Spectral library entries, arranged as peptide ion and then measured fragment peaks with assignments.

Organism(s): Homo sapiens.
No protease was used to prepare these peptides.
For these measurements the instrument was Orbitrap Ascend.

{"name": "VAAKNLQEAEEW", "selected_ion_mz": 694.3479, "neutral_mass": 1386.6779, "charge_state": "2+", "mz_array": [111.044,129.102,130.065,134.090,136.076,143.118,146.060,155.070,159.092,171.113,173.092,177.112,182.082,188.061,188.071,188.082,195.123,199.097,200.140,201.087,205.097,239.149,241.082,243.123,259.093,265.164,270.124,287.149,312.119,316.130,330.130,334.140,427.162,445.171,463.261,484.289,519.273,527.780,552.771,553.270,597.374,613.331,629.302,637.326,677.325,684.368,685.316,685.838,708.405,725.431,755.406,826.447,837.444,854.475,884.453,925.516,996.479,1013.492,1036.537,1054.554,1107.377,1164.207,1166.576,1183.598], "intensity_array": [13.1,12.0,8.2,5.2,7.6,10.6,6.7,11.8,24.2,9.5,7.1,6.2,6.7,6.5,100.0,5.7,5.2,11.7,6.4,14.6,42.1,8.4,17.0,9.4,14.0,26.4,11.8,7.6,6.3,84.4,11.9,16.2,5.5,7.0,10.1,8.4,5.8,8.9,10.2,16.1,14.7,6.2,5.7,6.6,8.6,11.7,5.3,5.6,10.9,18.3,12.3,6.7,7.5,59.7,7.1,27.7,5.4,17.6,10.7,57.4,5.1,5.6,11.2,68.1], "label": ["","","","","","a2","","","imm W","b2","EA-28 internal","","","","","","","","AK internal","EA internal","y1","","EE-18 internal","","EE internal","","","","EAE-18 internal","y2-18","EAE internal","y2","","y3-18","b9^2","b5","b10-17^2","b10^2","","","b6","","","","","","","parent-17^2","b7-17","b7","","","b8-17","b8","","b9","","","b10-18","b10","","","b11-17","b11"]}
Estimated probability: 99%

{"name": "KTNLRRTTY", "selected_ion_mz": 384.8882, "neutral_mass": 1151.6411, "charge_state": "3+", "mz_array": [129.102,136.076,165.055,182.081,216.098,760.443,792.438,799.501,809.466,817.465,826.456,843.479,861.491,871.470,871.510,889.486,906.478,923.507,962.512,972.560,980.528,988.587,989.598,990.509,1006.533,1024.554,1034.538,1052.551,1091.595,1135.623,1152.651], "intensity_array": [1.9,3.8,1.1,2.1,1.1,3.9,2.4,1.6,1.1,3.2,1.1,2.4,24.8,2.4,2.7,1.2,2.7,8.9,1.2,16.0,11.2,1.2,1.2,2.7,4.7,100.0,12.2,2.4,1.5,24.5,1.7], "label": ["","imm Y","","y1","TN internal","","y6-17","","y6","","","","","","","","y7-17","y7","","","","","","","y8-18","y8","","","","","parent"]}
Estimated probability: 99%

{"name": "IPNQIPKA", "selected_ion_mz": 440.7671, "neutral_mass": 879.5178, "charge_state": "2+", "mz_array": [110.072,120.081,129.102,130.065,133.032,133.086,136.076,150.059,152.054,159.092,166.087,177.103,183.150,188.071,212.103,218.150,223.108,226.155,251.123,274.119,292.130,302.114,303.146,315.203,320.172,340.162,348.705,375.710,377.194,380.697,389.701,409.702,425.249,428.287,432.210,453.246,506.271,517.293,530.313,538.335,545.286,556.347,562.311,566.334,600.384,601.386,603.394,628.378,629.381,631.329,631.389,642.297,659.326,670.390,688.354,699.323,700.456,702.460,716.348,728.447,729.450,739.026,767.441,778.397], "intensity_array": [4.0,13.6,12.5,1.8,2.3,2.2,6.0,3.6,5.5,4.8,6.1,2.2,3.4,15.7,3.2,2.3,2.2,11.6,1.8,4.1,2.5,4.4,3.9,21.6,3.0,13.3,3.6,4.8,1.8,2.7,7.0,4.8,2.0,2.7,2.3,16.9,2.1,2.5,2.0,2.5,7.9,2.9,6.9,2.2,2.6,13.0,3.1,7.8,27.1,2.0,10.3,2.9,8.9,14.2,5.1,3.5,10.6,2.8,6.3,6.8,8.9,1.9,100.0,3.0], "label": ["","","","","","","","","","","","","a2","","","y2","","","","","","","","y3","","PNQ internal","","y7-17^2","","","","","a4","y4","","b4","","","","a5","","y5","","b5","","","","","","","","","","y6","","","","","","","","","y7",""]}
Estimated probability: 99%

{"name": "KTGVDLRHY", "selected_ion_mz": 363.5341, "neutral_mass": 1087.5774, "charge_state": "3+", "mz_array": [110.071,119.049,120.081,129.102,130.065,136.076,147.044,159.077,165.055,182.081,185.129,204.130,213.123,230.150,253.166,261.155,270.193,272.124,277.147,287.219,301.129,319.141,319.520,322.162,325.691,352.180,357.216,367.208,368.663,373.172,377.217,379.258,385.220,390.223,391.714,399.218,407.252,425.264,431.748,475.242,484.241,494.281,501.268,522.279,540.288,541.310,571.297,588.326,610.252,642.358,650.372,652.342,678.368,681.290,703.353,713.338,751.421,764.307,779.417,802.421,859.443,942.479,960.491,1015.669], "intensity_array": [14.7,4.7,11.2,29.7,3.3,41.6,2.8,4.4,11.3,16.3,3.7,2.3,2.8,2.5,8.9,4.7,10.4,3.2,2.7,2.4,2.5,10.8,3.2,2.1,2.0,3.8,2.0,2.0,2.1,6.8,2.5,6.7,5.1,2.0,2.0,2.6,12.8,5.2,2.0,16.4,2.8,2.5,5.8,3.1,3.0,4.3,2.0,100.0,6.9,8.5,2.3,2.6,4.1,5.4,61.4,2.1,7.8,2.0,5.6,16.3,33.5,5.9,19.5,3.3], "label": ["imm H","","","","","imm Y","","TG internal","","y1","","","b2-17","b2","","","LR internal","GVD internal","","","y2-18","y2","","","","y5^2","","","","TGVD internal","b7-17^2","","DLR internal","","","","LRH internal","","","y3","b5-17","","b5","DLRH internal","","","y4-17","y4","","","","","","","y5","","","","","y6","y7","y8-18","y8",""]}
Estimated probability: 99%

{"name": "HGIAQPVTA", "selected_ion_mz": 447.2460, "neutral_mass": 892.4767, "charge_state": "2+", "mz_array": [110.071,129.066,129.102,149.024,149.045,169.134,173.092,188.071,191.103,195.088,197.129,201.124,223.064,240.141,272.161,290.162,298.177,308.172,329.687,341.018,341.674,343.016,359.028,361.027,369.214,379.209,387.223,391.208,394.183,394.211,396.236,430.237,431.088,479.273,489.257,490.241,504.292,507.268,575.330,592.357,604.321,652.963,658.370,675.394,686.365,703.390,729.442,804.437,875.473], "intensity_array": [6.9,1.1,1.2,2.2,2.0,15.2,3.5,1.1,22.5,8.0,1.8,2.4,1.2,1.6,1.1,2.8,9.2,7.0,1.6,3.5,1.9,9.8,2.1,6.0,4.1,13.5,1.8,1.5,1.4,1.2,9.3,1.4,1.0,4.0,1.9,3.4,1.5,100.0,1.9,1.0,5.5,1.5,1.3,9.9,1.7,21.8,1.5,9.8,4.8], "label": ["imm H","","","","","PV-28 internal","y2-18","","y2","b2","PV internal","VT internal","","","y3-18","b3-18","PVT internal","b3","","","","","","","y4-18","b4","y4","","","b8-17^2","","","","a5","b5-18","b5-17","","b5","","","b6","","","a7","b7-17","b7","","b8",""]}
Estimated probability: 99%